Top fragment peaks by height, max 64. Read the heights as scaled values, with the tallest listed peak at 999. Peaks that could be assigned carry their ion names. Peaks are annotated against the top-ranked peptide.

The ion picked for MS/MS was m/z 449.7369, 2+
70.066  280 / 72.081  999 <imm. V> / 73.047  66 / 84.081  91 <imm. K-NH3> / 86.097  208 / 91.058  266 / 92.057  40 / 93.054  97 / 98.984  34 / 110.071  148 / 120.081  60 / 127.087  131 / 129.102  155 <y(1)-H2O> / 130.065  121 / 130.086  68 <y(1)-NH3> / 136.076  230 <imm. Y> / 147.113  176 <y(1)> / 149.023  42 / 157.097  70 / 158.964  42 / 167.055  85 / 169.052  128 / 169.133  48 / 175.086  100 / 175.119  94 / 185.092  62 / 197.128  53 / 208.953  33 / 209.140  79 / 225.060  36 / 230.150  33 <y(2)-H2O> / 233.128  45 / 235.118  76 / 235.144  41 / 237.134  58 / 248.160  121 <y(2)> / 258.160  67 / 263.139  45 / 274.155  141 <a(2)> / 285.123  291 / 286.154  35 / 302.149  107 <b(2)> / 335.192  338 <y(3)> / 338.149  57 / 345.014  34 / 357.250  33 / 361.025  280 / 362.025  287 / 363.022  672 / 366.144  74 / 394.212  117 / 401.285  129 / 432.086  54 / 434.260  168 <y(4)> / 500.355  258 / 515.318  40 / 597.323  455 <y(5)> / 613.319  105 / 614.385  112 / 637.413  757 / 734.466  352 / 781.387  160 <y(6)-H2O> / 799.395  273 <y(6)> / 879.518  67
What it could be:
- VW[+15.9949]YVSTK, 0.75

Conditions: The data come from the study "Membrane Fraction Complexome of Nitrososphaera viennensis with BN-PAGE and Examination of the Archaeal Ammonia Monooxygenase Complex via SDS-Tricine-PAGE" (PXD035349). The sample comes from Nitrososphaera viennensis EN76. The sample: strain: EN76; material: membrane fraction; medium: freshwater medium with ammonium chloride and pyruvate; setting: continuous bioreactor culture; extract: n-dodecyl-beta-D-maltoside solubilised membrane proteins, gel bands. The protease used was trypsin. Mass spectrometer: Q Exactive HF. Note that fragments of known charge are reported as if singly charged.